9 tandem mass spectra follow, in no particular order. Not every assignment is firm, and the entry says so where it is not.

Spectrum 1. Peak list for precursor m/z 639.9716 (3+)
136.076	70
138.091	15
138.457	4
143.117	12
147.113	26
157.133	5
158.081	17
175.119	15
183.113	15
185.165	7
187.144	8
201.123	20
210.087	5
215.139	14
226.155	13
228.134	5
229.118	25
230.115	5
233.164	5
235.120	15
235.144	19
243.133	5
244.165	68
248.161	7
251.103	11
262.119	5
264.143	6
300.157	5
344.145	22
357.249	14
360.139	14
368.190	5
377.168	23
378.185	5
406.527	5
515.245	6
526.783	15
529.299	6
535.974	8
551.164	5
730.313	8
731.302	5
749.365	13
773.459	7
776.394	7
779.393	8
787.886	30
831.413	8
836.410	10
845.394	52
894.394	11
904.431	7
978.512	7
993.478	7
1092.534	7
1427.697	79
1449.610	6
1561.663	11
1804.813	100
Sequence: LDDFPHTGAQSYGD(+57.02)LPK (45%); or LDDFPH(+57.02)TGAQSYGDLPK (10%)
Too few site-determining ions to place the modification firmly.
Precursor neutral mass: 1916.893 Da
Annotated peaks under the best match: 136.076 Imm-Y, 147.113 y1, 201.123 a2, 226.155 y2-H2O, 229.118 b2, 230.115 int TGA, 235.120 int PH, 244.165 y2, 251.103 int SY, 344.145 b3, 357.249 y3, 529.299 y4, 787.886 y14²⁺, 836.410 y7, 845.394 y15²⁺, 894.394 y16-NH3²⁺, 1092.534 y10, 1427.697 y13, 1561.663 b14, 1804.813 y16

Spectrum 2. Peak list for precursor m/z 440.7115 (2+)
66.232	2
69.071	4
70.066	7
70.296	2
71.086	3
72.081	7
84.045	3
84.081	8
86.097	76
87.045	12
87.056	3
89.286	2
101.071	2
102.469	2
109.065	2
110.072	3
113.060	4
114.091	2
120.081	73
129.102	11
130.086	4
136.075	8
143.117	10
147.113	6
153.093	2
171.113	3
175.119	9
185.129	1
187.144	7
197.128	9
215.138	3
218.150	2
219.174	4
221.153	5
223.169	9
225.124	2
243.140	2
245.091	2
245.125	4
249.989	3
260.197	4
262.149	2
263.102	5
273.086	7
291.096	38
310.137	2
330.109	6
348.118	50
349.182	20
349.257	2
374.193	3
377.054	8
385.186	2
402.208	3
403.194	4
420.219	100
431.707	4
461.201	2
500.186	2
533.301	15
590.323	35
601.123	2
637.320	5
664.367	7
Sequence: (+27.99)-DFGIASSR (80%)
Precursor neutral mass: 879.408 Da
Annotated peaks: 86.097 Imm-L/I, 120.081 Imm-F, 143.117 int GI-CO, 171.113 int GI, 175.119 y1, 185.129 int IA, 245.125 y2-NH3, 262.149 y2, 263.102 a2, 273.086 b2-H2O, 291.096 b2, 330.109 b3-H2O, 348.118 b3, 349.182 y3, 402.208 y4-H2O, 403.194 y4-NH3, 420.219 y4, 431.707 precursor-H2O²⁺, 461.201 b4, 533.301 y5, 590.323 y6

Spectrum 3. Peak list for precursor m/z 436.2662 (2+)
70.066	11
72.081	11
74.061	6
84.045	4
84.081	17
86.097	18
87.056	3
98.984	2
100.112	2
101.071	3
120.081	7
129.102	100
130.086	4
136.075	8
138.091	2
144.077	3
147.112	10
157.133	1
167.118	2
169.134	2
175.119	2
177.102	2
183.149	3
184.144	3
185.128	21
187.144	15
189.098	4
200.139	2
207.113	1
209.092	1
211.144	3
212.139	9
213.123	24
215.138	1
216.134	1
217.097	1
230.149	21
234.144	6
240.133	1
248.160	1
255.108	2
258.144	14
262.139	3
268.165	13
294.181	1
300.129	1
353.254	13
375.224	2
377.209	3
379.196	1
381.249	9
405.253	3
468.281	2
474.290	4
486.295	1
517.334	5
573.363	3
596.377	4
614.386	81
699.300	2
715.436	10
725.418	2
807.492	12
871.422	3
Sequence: (+57.02)-VTPLGISK (85%)
Cleavages seen: 6 of 7
Precursor neutral mass: 870.518 Da
Residues the ladder does not order: G5-I6
Annotated peaks: 70.066 Imm-P, 72.081 Imm-V, 74.061 Imm-T, 84.081 Imm-K-NH3, 86.097 Imm-L/I, 129.102 a1, 130.086 y1-NH3, 147.112 y1, 183.149 int PL-CO, 211.144 int PL, 216.134 y2-H2O, 230.149 a2, 234.144 y2, 240.133 b2-H2O, 258.144 b2, 268.165 int PLG, 381.249 int PLGI, 468.281 b4, 517.334 y5, 596.377 y6-H2O, 614.386 y6, 715.436 y7, 725.418 b7

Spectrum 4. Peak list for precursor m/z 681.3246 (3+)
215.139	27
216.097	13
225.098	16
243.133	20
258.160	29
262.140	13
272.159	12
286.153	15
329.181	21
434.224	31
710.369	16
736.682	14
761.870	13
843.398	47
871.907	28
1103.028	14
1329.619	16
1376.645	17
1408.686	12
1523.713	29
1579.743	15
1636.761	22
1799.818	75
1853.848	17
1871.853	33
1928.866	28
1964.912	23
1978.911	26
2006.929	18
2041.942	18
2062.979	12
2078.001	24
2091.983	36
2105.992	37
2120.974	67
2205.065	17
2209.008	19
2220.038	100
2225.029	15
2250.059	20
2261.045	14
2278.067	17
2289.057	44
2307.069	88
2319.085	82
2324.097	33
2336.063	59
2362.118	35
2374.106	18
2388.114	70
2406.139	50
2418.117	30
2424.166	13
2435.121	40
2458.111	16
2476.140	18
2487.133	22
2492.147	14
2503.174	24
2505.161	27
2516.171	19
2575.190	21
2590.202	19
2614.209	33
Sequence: N(+0.98)SESGFYM(+15.99)ILAVHNSVEK (35%)
Precursor neutral mass: 2040.952 Da
Annotated peaks: 710.369 y12²⁺, 1329.619 b12, 2041.942 precursor

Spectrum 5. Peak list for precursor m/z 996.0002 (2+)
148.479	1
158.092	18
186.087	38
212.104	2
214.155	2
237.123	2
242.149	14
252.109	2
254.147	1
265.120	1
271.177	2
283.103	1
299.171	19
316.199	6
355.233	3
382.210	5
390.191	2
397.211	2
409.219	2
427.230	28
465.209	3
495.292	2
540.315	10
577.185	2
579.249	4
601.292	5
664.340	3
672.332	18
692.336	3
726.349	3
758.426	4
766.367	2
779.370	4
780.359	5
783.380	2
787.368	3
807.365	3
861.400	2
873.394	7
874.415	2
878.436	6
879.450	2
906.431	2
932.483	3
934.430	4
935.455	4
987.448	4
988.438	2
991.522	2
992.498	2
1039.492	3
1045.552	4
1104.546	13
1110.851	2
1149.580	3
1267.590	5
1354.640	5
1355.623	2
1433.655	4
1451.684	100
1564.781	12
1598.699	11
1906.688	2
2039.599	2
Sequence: (+57.02)-GALQLPSYGLFDAGFSYK (75%)
Precursor neutral mass: 1989.986 Da
Annotated peaks: 158.092 a2, 186.087 b2, 214.155 int LQ-CO, 242.149 int LQ, 271.177 a3, 299.171 b3, 355.233 int LQL, 397.211 y3, 409.219 b4-H2O, 427.230 b4, 540.315 b5, 601.292 y5, 672.332 y6, 726.349 y13²⁺, 787.368 y7, 934.430 y8, 1104.546 y10, 1267.590 y11, 1354.640 y12, 1433.655 y13-H2O, 1451.684 y13, 1564.781 y14

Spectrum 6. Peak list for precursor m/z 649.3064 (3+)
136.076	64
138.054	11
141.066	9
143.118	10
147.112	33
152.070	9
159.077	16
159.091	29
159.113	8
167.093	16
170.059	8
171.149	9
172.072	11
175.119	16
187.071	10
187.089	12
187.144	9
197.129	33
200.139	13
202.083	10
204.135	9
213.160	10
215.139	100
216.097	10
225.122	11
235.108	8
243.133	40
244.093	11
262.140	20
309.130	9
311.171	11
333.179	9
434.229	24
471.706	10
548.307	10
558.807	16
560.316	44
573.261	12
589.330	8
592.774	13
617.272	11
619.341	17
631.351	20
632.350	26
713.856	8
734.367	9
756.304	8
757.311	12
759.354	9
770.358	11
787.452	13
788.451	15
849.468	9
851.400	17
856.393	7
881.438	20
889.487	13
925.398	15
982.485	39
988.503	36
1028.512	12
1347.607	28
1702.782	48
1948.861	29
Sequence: ELADGIDSYTFDASE(+57.02)KK (60%); or ELADGIDSYTFDASEK(+57.02)K (10%)
Too few site-determining ions to place the modification firmly.
Precursor neutral mass: 1944.897 Da
Annotated peaks under the best match: 136.076 Imm-Y, 147.112 y1, 215.139 a2, 225.122 b2-H2O, 243.133 b2, 244.093 int ADG, 548.307 y4, 619.341 y5, 734.367 y6, 759.354 y13²⁺, 881.438 y7, 982.485 y8, 1347.607 y11

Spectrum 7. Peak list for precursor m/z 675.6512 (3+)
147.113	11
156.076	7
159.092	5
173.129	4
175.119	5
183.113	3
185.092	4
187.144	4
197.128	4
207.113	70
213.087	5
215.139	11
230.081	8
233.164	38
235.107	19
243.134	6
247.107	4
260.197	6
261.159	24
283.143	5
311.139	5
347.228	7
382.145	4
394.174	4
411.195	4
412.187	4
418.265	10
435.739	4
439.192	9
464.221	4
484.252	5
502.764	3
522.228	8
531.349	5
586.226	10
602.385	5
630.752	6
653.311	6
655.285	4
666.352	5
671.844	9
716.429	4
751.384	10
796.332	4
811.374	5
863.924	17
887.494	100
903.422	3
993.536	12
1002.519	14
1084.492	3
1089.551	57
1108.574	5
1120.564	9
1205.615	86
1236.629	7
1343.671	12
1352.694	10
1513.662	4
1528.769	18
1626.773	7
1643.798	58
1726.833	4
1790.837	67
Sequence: AYM(+15.99)N(+0.98)SVHPDYNNAIASLK (95%)
Cleavages seen: 13 of 17
Precursor neutral mass: 2023.932 Da
Residues the ladder does not order: A1-Y2, S5-V6, P8-D9, Y10-N11
Annotated peaks: 147.113 y1, 185.092 int PD-CO, 207.113 a2, 213.087 int PD, 235.107 b2, 260.197 y2, 347.228 y3, 382.145 b3, 418.265 y4, 439.192 int N(+0.98)SVH, 531.349 y5, 602.385 y6, 671.844 y12²⁺, 716.429 y7, 993.536 y9, 1205.615 y11, 1528.769 y14, 1626.773 y15-NH3, 1643.798 y15, 1726.833 y16-CH4SO, 1790.837 y16

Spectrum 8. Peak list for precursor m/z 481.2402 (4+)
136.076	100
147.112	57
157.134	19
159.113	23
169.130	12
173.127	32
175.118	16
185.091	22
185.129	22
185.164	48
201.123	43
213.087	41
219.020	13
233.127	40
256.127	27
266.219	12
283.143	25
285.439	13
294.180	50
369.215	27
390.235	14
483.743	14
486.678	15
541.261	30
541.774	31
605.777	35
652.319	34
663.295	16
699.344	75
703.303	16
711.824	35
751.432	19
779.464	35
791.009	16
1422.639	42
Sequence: ISVSIPDEN(+0.98)GNHNHIFK (95%)
Cleavages seen: 8 of 16
Precursor neutral mass: 1920.932 Da
Residues the ladder does not order: I1-S2, V3-I5, G10-I15
Annotated peaks: 147.112 y1, 173.127 a2, 201.123 b2, 294.180 y2, 369.215 b4-H2O, 390.235 y3-NH3, 483.743 y8²⁺, 541.261 y9²⁺, 605.777 y10²⁺, 663.295 y11²⁺, 703.303 y12-NH3²⁺, 711.824 y12²⁺, 1422.639 y12

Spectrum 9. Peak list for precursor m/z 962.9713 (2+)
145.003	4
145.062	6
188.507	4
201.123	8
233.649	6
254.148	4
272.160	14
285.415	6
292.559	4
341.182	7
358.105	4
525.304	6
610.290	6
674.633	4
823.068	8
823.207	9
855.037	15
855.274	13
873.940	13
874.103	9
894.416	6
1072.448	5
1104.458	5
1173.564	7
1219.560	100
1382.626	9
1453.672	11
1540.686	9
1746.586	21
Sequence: SLALSAYPVES(+27.99)AGQGAYGR (35%)
Precursor neutral mass: 1923.928 Da
Annotated peaks: 201.123 b2, 254.148 b3-H2O, 272.160 b3, 525.304 b6-H2O, 610.290 y12²⁺, 894.416 y9, 1219.560 y12, 1382.626 y13, 1453.672 y14, 1540.686 y15

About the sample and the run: The specimen is from Flavobacterium johnsoniae. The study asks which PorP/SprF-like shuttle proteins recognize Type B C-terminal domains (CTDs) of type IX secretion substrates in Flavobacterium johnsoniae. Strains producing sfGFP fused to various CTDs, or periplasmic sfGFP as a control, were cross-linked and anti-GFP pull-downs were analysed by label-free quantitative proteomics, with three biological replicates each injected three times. The digesting enzyme was trypsin. The instrument used was Q Exactive Plus. The peak lists were processed by MaxQuant, which moves fragments of known charge to their 1+ m/z.